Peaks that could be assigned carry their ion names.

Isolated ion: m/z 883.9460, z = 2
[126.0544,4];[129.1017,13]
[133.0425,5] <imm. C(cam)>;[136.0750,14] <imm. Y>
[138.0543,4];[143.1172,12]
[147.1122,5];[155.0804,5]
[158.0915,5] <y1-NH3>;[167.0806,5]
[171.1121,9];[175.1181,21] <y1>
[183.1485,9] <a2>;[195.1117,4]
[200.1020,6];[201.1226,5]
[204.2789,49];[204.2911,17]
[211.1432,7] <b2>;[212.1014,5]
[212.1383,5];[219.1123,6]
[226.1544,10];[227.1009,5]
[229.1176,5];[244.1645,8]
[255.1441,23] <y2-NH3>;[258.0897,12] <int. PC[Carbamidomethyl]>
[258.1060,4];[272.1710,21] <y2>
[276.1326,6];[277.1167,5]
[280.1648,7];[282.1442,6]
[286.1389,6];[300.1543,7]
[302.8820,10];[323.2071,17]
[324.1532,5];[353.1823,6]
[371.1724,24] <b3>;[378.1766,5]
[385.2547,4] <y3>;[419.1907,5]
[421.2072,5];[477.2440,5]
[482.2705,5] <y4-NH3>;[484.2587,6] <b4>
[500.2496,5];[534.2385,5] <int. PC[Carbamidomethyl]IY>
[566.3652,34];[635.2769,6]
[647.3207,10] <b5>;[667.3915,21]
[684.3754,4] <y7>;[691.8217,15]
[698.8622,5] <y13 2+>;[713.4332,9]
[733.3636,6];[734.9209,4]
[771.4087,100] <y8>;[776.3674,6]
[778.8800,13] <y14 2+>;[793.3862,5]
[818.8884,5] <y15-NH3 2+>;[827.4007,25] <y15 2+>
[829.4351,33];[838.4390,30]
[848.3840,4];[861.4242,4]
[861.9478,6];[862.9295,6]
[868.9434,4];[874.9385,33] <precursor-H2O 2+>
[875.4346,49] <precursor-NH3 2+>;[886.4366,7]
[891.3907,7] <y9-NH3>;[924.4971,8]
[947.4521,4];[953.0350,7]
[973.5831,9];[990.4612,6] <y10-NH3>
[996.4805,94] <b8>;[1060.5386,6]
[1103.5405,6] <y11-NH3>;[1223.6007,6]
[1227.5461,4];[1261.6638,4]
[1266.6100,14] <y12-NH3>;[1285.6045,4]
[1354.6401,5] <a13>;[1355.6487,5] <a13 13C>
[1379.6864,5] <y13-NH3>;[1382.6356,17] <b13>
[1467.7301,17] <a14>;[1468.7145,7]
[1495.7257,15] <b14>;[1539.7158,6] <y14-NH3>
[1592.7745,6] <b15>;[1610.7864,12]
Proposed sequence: LPC[Carbamidomethyl]IYLVDSGGANLPR with a sodium ion in place of a proton (+21.982 Da); the site is not settled (0.90)
Source protein: Methylcrotonoyl-CoA carboxylase beta chain, mitochondrial (Mccc2, Q3ULD5) | Residues: 165-180 | Taxon: Mus musculus | Neutral mass: 1765.877 Da

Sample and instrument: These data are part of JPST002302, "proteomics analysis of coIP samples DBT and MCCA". Sampled organism(s): Mus musculus. The digest was prepared with trypsin. Which instrument and fragmentation? Q Exactive and HCD.